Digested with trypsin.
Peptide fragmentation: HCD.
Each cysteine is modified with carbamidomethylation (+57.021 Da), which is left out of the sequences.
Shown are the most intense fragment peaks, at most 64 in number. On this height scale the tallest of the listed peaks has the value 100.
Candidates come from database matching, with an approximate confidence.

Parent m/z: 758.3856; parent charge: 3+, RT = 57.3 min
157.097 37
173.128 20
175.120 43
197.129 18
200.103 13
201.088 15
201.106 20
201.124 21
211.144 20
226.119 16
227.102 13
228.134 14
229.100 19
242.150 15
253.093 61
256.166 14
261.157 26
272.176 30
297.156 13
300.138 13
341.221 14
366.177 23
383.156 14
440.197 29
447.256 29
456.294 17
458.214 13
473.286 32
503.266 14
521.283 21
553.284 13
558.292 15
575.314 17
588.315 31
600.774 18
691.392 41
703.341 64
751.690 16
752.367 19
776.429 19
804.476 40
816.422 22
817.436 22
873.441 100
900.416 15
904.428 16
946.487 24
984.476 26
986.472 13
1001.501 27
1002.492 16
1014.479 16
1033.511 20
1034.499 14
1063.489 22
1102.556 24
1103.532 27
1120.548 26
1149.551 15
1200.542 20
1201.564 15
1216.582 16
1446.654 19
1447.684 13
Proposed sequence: QHALAIGLMSMSSEEIQSVNK
Match confidence: 0.99
Formula: C95H161N27O33S2 | Theoretical neutral mass: 2272.1192 Da | Share of listed intensity explained: 26% | Cleavages seen: 10 of 20 | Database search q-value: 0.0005 | Stretches of unproven order: Q1-A5, I6-G7, M9-M11, E15-I16, S18-V19, N20-K21
Assigned peaks:
ion	m/z
internal AIG	242.150
y2	261.157
y4	447.256
b5-H2O	503.266
b5	521.283
y5-NH3	558.292
y5	575.314
b7	691.392
parent-H2O+++	752.367
b8	804.476
y7	817.436
y8	946.487
y9	1033.511
y10-H2O	1102.556
y10-NH3	1103.532
y10	1120.548
Likely also present: GVVPMAGTIGEGTTQGLDDLNAR/3 at m/z 758.05, with b2 157.097, y1 175.120, b3 256.166, y4 473.286, y6 703.341, y7 816.422, y8 873.441, y9 1001.501